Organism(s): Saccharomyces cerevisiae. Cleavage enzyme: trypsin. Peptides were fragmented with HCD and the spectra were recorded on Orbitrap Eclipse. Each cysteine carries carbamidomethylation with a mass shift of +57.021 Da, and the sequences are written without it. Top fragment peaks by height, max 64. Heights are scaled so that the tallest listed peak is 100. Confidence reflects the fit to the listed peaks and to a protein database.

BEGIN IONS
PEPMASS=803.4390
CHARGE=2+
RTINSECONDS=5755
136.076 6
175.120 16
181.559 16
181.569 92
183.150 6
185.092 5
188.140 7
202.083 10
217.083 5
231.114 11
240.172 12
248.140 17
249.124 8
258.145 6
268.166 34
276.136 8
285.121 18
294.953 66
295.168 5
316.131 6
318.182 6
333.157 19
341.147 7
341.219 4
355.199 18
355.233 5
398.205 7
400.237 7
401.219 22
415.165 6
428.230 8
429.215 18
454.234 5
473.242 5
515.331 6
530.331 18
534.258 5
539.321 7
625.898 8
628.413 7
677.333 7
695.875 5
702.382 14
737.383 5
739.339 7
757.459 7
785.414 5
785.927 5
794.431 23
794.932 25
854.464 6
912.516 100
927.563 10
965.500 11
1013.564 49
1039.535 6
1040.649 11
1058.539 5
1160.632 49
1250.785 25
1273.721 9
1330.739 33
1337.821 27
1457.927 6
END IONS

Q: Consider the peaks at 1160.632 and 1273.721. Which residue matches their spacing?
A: Between the peaks lies a gap of 113.089, matching leucine or isoleucine (L/I), for which the residue mass is 113.084.

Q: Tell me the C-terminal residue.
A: Arginine [R].

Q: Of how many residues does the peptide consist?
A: Its length is 14 residues.

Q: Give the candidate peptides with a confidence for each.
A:
1. QFGLFTPIGDILER (confident, 99%)

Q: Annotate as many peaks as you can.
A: 912.516: y8; 1013.564: y9; 1160.632: y10; 268.166: int PIG; 1330.739: y12; 794.932: precursor-H2O++ iso1; 794.431: precursor-H2O++; 333.157: b3; 429.215: b4-NH3; 530.331: y4; 248.140: a2; 175.120: y1; 702.382: y6; 231.114: int FT-H2O; 1273.721: y11; 428.230: b4-H2O; 249.124: int FT; 276.136: b2; 677.333: b6-NH3; 318.182: int FGL; 316.131: b3-NH3; 1058.539: b10-H2O

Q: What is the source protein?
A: SPS-sensor serine protease component SSY5 (SSY5, P47002), residues 669 to 682.